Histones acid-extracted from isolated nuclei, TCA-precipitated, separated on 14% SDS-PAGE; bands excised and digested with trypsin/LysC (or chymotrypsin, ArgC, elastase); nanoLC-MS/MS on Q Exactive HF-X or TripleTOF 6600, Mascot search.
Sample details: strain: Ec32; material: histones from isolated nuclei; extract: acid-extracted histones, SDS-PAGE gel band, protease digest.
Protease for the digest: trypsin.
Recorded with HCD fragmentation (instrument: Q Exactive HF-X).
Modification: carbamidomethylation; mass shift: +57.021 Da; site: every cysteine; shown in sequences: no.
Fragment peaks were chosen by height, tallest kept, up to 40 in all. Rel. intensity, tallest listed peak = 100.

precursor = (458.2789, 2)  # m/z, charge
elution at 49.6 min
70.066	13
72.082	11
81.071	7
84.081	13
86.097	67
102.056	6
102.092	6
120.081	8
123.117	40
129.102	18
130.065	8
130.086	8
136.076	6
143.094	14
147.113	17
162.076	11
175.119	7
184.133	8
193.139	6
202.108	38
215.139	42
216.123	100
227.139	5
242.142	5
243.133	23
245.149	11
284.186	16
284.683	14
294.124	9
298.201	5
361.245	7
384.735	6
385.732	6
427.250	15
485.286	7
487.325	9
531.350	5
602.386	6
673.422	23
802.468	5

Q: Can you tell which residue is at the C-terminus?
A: Lysine, i.e. K.

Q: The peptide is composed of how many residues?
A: Residue count: 9.

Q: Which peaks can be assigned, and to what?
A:
  147.113 y1 +K
  361.245 y3 +TL
  531.350 y5 +GL
  602.386 y6 +A
  673.422 y7 +A
  802.468 y8 +E
  243.133 b2 +LE
  129.102 y1-H2O
  130.086 y1-NH3
  215.139 a2
  84.081 imm(K-NH3)
  86.097 imm(L/I)
  102.056 imm(E)

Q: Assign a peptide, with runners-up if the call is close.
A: {"LEAAGLTLK": "99%"}

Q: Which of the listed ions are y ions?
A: y1, y3, y5, y6, y7 and y8.